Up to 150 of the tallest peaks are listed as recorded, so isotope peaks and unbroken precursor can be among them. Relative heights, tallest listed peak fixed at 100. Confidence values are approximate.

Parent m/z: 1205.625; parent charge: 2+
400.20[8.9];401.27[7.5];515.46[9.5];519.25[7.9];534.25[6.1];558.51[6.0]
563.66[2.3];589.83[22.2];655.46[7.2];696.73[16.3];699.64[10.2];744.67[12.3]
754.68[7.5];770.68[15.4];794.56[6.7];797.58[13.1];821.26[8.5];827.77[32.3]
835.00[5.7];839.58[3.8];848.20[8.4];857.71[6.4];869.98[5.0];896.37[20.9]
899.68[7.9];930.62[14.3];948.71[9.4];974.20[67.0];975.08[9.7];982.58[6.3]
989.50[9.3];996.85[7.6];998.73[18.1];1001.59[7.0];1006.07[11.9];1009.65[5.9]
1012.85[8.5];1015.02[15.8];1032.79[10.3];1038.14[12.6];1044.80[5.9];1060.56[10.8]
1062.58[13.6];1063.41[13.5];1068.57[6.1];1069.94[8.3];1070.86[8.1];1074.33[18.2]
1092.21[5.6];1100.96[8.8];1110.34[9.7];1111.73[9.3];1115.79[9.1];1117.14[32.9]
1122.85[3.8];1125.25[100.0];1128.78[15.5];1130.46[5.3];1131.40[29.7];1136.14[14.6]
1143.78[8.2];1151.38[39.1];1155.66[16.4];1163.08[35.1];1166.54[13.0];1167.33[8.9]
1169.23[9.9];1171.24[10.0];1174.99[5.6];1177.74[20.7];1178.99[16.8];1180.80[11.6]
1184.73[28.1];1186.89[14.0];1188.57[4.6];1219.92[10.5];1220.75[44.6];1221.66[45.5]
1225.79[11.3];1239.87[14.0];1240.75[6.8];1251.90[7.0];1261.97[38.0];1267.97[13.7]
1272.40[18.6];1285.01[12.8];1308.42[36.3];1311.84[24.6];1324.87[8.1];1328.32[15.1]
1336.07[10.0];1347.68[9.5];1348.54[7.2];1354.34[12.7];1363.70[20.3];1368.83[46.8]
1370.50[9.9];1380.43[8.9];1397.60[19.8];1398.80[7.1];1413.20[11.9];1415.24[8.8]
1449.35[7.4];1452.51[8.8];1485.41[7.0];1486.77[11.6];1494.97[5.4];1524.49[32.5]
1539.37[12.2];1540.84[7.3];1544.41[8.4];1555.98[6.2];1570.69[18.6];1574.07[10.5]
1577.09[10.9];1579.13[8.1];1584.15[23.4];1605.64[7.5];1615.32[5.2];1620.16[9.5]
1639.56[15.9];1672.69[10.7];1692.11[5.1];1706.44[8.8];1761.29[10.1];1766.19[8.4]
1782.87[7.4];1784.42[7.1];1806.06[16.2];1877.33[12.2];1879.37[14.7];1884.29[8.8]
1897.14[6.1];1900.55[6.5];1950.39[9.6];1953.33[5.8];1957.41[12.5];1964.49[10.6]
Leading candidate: LYQVEYAMEAISNAGAAIGVLAR
Reliability: 90%
PTMs: none | Backbone bonds with an ion: 9 of 22 | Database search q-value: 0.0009 | Neutral mass: 2409.235 Da | Order not shown by the fragments: L1-M8, E9-I11, N13-A14, V20-R23
Peak labels: y5 515.46; y7 699.64; y8 770.68; y9 827.77; a7 839.58; b8 998.73; y11 1012.85; b10-H2O 1180.80; b11 1311.84; b13-H2O 1494.97; a14 1555.98; b17 1782.87; b19 1953.33

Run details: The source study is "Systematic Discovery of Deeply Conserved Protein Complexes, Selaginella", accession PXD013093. Sample from Selaginella moellendorffii. Native extract in Tris/NaCl/NP40 buffer; SEC or triple-column ion exchange (PolyWax, PolyWax, PolyCAT) HPLC fractionation; SP3 or ultrafiltration buffer exchange, reduction/alkylation, trypsin digest, C18 desalting; 75 min data-dependent LC-MS/MS on Orbitrap Fusion/Lumos. Experimental condition: run type: fraction series; material: green tissue; extract: native protein extract, size exclusion chromatography; fraction: SEC fraction 03. enzyme=trypsin. The instrument in this experiment was Orbitrap Fusion Lumos. MS2 resolution: low (0.5 m/z tolerance).